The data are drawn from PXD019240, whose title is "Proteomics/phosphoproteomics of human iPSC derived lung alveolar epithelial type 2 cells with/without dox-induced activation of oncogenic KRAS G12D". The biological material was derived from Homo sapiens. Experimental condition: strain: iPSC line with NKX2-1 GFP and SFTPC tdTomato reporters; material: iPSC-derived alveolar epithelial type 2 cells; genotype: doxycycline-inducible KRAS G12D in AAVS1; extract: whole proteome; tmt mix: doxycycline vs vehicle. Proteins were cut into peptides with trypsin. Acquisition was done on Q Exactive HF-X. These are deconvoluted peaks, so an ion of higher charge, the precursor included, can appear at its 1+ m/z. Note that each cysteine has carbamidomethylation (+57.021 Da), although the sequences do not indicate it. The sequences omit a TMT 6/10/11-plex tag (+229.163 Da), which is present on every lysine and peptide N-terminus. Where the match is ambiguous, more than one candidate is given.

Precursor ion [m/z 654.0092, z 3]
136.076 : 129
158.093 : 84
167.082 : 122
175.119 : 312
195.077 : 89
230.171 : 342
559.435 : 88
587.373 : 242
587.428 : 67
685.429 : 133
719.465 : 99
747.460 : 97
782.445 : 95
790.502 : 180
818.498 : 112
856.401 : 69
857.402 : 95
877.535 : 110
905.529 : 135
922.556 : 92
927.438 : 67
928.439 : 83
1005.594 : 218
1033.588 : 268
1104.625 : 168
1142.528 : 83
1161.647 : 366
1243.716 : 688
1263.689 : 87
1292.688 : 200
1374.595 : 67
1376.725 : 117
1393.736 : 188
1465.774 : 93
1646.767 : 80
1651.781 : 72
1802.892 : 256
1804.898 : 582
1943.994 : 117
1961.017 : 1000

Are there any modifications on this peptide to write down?
No, there is none to report.

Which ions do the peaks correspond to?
[(175.119, "y1"), (856.401, "y8"), (927.438, "y9"), (1142.528, "y11"), (587.428, "b1"), (747.460, "b2"), (818.498, "b3"), (905.529, "b4"), (1033.588, "b5"), (1104.625, "b6"), (1161.647, "b7"), (1292.688, "b8"), (1393.736, "b9"), (158.093, "y1-NH3"), (559.435, "a1"), (719.465, "a2"), (790.502, "a3"), (877.535, "a4"), (1005.594, "a5"), (136.076, "imm. Y"), (230.171, "whole tag")]

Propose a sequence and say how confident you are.
KCASQAGMTAYGTR
Confidence: secure
Other contenders: none close